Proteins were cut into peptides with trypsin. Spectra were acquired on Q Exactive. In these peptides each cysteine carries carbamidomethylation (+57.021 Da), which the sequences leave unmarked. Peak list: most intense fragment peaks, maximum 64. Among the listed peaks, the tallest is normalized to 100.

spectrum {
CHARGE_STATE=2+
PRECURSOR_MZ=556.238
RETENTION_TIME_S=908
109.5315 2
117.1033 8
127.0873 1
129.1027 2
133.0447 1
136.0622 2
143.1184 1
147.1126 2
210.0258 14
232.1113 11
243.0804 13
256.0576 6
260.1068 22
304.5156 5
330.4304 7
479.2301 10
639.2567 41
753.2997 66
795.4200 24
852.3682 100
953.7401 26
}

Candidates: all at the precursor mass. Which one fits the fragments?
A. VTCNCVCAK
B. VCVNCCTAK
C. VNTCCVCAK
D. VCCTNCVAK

B, which is VCVNCCTAK.

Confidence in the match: firm
Fragment matches: 852.37: y7, 753.30: y6, 639.26: y5, 260.11: b2, 232.11: a2, 479.23: y4, 147.11: y1, 129.10: y1-18